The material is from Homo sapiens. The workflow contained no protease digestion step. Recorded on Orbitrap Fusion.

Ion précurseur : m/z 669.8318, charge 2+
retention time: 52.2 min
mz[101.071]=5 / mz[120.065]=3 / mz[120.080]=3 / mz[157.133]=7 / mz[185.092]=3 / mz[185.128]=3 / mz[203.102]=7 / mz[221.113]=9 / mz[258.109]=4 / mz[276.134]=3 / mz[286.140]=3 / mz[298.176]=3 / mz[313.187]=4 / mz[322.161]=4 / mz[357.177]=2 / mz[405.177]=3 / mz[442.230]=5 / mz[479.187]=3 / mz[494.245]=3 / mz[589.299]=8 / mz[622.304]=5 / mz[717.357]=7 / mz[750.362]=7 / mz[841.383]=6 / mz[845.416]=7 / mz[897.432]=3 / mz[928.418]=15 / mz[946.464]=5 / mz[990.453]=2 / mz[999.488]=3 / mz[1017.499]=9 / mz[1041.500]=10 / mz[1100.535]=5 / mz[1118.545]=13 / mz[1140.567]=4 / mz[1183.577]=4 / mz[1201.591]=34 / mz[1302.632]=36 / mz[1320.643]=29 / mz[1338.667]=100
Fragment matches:
* 120.065 = y1+
* 221.113 = y2+
* 322.161 = y3+
* 494.245 = y5+
* 622.304 = y6+
* 750.362 = y7+
* 897.432 = y8+
* 185.128 = b2+
* 313.187 = b3+
* 442.230 = b4+
* 589.299 = b5+
* 717.357 = b6+
* 845.416 = b7+
* 946.464 = b8+
* 1017.499 = b9+
* 1118.545 = b10+
* 203.102 = y2-H2O+
* 999.488 = b9-H2O+
* 1100.535 = b10-H2O+
* 1201.591 = b11-H2O+
* 157.133 = a2+
* 405.177 = int(QEF)
* 101.071 = imm(Q)
* 120.080 = imm(F)
Proposed peptide: ALQEFQQTATTT
Reliability: almost certain, 99%
Also possible: none
Mods: none; Theoretical neutral mass: 1337.6463 Da; Error: +2.0 ppm; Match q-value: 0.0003; From protein: Transcriptional regulator QRICH1 (QRICH1, Q2TAL8); Position in protein: 41-52; Species: Homo sapiens; Order taken from the database: A1-L2